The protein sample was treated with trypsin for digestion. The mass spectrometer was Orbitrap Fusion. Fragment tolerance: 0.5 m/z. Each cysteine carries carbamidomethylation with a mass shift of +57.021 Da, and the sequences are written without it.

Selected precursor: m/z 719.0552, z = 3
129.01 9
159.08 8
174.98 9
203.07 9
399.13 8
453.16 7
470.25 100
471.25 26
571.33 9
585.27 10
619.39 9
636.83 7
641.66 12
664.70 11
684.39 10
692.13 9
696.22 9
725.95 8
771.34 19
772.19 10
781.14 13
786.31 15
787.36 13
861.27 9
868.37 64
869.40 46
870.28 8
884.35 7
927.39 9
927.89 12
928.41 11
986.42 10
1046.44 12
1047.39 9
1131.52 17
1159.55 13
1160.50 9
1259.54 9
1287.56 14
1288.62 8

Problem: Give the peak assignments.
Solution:
- 470.25: y4
- 585.27: y5 +D
- 684.39: y6 +V
- 771.34: y7 +S
- 868.37: y8 +P
- 636.83: y11^2+ +YLQ
- 884.35: y15^2+
- 927.89: y16^2+ +S
- 203.07: b2 +SD
- 786.31: b7
- 1046.44: b9 +PY
- 1159.55: b10 +L
- 1287.56: b11 +Q
- 453.16: y4-17
- 571.33: b10-18^2+
- 174.98: y1 or a2
- 471.25: y4 13C
- 772.19: y7 13C
- 869.40: y8 13C
- 1047.39: b9 13C
- 1160.50: b10 13C
- 1288.62: b11 13C

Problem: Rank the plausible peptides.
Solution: SDVSQLRPYLQPSVDPVVR - 99%

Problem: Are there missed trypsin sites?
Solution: There are none.